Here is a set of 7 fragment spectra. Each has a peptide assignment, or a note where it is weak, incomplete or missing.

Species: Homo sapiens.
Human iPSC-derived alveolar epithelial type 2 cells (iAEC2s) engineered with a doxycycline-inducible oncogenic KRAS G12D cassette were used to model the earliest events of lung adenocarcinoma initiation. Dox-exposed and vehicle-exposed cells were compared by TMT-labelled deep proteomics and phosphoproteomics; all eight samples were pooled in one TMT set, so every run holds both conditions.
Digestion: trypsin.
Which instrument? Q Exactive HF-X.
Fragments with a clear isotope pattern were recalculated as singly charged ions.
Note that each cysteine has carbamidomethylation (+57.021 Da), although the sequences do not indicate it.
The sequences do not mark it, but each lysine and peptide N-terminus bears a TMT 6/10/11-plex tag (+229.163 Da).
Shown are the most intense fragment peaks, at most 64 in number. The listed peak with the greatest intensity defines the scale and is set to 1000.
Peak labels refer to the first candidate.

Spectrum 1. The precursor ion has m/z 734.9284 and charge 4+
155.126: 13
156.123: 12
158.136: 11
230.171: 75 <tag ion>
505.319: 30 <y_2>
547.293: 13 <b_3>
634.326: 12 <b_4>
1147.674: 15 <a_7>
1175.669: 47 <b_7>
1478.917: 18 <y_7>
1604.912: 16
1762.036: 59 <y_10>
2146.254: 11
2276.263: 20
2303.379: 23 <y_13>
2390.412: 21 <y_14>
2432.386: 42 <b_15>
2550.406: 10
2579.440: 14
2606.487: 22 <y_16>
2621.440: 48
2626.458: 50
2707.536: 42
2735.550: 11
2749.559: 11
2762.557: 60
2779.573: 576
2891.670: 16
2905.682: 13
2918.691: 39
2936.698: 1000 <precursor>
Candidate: TSESPSKPGEKKGSDEK (prob. 90%)
Elemental formula: C113[13C]20H223N26[15N]5O41
Bonds covered: 6 of 16
Observed mass: 2935.684 Da

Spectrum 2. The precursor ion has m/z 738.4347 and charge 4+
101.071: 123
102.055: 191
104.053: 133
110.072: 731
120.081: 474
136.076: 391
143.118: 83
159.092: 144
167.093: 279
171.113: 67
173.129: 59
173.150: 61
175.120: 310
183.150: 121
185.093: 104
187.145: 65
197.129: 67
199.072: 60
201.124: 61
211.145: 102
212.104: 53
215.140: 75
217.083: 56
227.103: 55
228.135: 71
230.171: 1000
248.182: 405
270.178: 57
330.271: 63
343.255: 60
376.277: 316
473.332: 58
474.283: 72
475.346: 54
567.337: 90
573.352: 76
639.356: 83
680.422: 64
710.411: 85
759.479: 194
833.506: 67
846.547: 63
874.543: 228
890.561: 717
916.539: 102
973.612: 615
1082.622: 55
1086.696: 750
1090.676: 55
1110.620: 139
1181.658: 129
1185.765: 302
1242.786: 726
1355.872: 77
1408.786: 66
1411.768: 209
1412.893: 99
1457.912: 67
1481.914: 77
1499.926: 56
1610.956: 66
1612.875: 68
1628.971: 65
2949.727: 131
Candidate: unassigned
Observed mass: 2949.710 Da

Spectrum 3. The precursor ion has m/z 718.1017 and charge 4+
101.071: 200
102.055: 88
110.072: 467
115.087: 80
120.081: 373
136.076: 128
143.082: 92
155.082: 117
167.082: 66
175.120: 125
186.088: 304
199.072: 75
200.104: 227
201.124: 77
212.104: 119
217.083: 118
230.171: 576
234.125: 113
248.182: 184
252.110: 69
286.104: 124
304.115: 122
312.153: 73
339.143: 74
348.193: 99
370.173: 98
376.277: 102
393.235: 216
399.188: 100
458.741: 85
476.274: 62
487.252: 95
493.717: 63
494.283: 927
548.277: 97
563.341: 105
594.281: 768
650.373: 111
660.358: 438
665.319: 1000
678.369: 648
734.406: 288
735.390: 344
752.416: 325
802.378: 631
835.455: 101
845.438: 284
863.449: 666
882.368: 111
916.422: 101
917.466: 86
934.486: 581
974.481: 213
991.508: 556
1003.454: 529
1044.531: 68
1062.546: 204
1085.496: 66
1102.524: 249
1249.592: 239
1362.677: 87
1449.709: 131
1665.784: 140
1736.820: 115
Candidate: unknown
Observed mass: 2868.378 Da

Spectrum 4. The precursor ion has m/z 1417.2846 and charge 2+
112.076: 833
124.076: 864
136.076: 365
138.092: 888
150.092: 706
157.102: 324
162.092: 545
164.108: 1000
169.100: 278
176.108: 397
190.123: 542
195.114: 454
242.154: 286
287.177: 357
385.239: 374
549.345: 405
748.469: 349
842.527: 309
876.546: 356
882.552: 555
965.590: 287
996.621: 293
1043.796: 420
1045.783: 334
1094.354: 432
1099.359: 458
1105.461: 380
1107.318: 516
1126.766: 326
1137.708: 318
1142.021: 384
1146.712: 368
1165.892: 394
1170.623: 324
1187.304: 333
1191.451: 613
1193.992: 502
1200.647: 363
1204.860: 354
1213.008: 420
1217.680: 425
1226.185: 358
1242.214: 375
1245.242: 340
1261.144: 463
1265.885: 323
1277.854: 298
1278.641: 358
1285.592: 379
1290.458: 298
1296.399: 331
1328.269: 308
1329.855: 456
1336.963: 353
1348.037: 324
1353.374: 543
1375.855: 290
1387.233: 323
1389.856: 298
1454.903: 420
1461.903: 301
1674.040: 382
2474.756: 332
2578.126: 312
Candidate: unassigned
Observed mass: 2832.555 Da

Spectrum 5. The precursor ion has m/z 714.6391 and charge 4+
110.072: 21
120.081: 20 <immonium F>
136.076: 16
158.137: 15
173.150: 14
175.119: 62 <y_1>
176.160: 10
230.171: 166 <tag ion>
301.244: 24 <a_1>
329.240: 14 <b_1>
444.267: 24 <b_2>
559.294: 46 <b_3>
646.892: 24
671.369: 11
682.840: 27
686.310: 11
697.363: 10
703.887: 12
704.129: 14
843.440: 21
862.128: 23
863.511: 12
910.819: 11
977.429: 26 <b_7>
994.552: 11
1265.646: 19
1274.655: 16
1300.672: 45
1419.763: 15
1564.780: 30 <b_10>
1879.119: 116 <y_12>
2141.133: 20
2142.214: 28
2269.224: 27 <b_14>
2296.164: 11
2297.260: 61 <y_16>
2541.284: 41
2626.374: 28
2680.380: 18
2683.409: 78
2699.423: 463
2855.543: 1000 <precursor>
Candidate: VDDSSEDKTEFTVKNAQVR (prob. 90%)
Elemental formula: C114[13C]12H206N29[15N]3O42
Bonds covered: 7 of 18
Observed mass: 2854.527 Da

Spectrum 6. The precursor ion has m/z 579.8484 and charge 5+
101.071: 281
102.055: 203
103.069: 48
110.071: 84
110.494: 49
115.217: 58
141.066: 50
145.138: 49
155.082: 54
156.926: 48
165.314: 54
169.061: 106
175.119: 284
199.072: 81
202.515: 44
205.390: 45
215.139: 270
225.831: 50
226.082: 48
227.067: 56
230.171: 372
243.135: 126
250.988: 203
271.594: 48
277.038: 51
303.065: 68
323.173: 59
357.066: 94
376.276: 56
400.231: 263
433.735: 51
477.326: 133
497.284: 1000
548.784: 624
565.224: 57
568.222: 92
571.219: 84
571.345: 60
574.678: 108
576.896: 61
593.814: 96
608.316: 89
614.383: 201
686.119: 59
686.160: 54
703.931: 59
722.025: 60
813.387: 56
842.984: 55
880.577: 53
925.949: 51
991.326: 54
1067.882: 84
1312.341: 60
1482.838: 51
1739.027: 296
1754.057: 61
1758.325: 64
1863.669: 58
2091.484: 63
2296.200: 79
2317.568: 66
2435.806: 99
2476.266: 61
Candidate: no peptide assigned
Observed mass: 2894.206 Da

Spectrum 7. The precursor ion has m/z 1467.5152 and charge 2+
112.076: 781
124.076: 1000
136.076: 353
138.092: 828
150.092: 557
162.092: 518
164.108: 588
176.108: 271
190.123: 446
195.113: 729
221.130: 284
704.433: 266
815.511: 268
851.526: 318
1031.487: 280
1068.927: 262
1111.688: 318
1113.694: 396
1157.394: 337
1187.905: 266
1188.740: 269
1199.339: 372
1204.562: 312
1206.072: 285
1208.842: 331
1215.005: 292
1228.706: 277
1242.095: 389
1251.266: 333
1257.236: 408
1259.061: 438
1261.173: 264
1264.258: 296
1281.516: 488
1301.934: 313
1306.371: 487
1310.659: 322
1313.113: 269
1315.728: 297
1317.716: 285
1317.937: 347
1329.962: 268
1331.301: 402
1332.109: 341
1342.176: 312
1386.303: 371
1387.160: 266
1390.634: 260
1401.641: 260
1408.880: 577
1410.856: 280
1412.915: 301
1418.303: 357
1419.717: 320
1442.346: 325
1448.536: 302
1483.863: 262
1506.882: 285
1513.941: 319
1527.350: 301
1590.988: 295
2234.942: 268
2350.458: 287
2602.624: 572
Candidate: none found
Observed mass: 2933.016 Da